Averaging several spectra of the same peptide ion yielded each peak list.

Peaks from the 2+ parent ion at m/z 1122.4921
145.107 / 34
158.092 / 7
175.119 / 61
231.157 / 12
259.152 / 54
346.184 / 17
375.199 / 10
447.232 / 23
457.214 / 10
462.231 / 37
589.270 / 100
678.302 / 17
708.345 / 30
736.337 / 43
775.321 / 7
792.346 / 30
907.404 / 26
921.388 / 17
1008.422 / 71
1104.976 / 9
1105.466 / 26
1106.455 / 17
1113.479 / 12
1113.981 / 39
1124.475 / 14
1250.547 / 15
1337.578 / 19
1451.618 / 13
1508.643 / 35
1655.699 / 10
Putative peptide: (itraq4)-NSENFGNSEISENSESAER 99%
PTMs: an iTRAQ 4-plex tag on the N-terminus | Formula: C86[13C]3H138N27[15N]O40 | Monoisotopic mass: 2242.9696 Da | Share of listed intensity explained: 96%
Annotation: 175.12 -> y1 +R, 375.20 -> y3 +AE, 462.23 -> y4 +S, 678.30 -> y6 +SE, 792.35 -> y7 +N, 921.39 -> y8 +E, 1008.42 -> y9 +S, 1250.55 -> y11 +EI, 1337.58 -> y12 +S, 1451.62 -> y13 +N, 1508.64 -> y14 +G, 1655.70 -> y15 +F, 259.15 -> b1 +(itraq4)-N, 346.18 -> b2 +S, 589.27 -> b4 +EN, 736.34 -> b5 +F, 907.40 -> b7 +GN, 158.09 -> y1-NH3, 457.21 -> b3-H2O, 1105.47 -> b9-H2O, 1106.46 -> b9-NH3, 231.16 -> a1, 447.23 -> a3, 708.35 -> a5, 1113.48 -> precursor-H2O++, 1113.98 -> precursor-NH3++, 145.11 -> tag ion

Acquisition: Material from Plasmodium falciparum was analysed. Fragmentation was carried out by HCD.